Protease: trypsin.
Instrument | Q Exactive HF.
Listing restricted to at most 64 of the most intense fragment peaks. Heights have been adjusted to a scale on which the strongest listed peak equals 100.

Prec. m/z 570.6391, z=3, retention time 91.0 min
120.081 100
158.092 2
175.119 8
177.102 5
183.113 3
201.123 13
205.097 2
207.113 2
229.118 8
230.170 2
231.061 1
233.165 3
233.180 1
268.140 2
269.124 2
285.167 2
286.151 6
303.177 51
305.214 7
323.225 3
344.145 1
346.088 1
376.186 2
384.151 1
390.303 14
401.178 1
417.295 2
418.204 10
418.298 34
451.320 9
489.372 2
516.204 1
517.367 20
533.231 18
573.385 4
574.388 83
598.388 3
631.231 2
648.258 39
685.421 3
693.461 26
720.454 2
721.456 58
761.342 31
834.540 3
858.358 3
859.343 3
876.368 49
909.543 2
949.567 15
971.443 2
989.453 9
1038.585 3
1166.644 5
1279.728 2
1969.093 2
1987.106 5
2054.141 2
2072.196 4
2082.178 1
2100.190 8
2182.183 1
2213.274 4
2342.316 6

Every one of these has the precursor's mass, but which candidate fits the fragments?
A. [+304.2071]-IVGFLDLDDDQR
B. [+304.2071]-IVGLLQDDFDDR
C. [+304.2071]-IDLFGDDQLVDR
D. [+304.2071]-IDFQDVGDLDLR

A
b and y ion matches: 14 for A, 4 for B, 2 for C and 2 for D.

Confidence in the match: 99%
Peaks accounted for: 120.081 -> imm. F, 158.092 -> y1-NH3, 175.119 -> y1, 177.102 -> GF-CO internal, 201.123 -> LD-CO internal, 205.097 -> GF internal, 229.118 -> LD internal, 231.061 -> DD internal, 285.167 -> y2-H2O, 286.151 -> y2-NH3, 303.177 -> y2, 305.214 -> tag ion, 344.145 -> DLD internal, 346.088 -> DDD internal, 376.186 -> FLD internal, 390.303 -> a1, 401.178 -> y3-NH3, 418.204 -> y3, 418.298 -> b1, 489.372 -> a2, 516.204 -> y4-NH3, 517.367 -> b2, 533.231 -> y4, 574.388 -> b3, 631.231 -> y5-NH3, 648.258 -> y5, 693.461 -> a4, 721.456 -> b4, 761.342 -> y6, 834.540 -> b5, 858.358 -> y7-H2O, 859.343 -> y7-NH3, 876.368 -> y7, 949.567 -> b6, 971.443 -> y8-H2O, 989.453 -> y8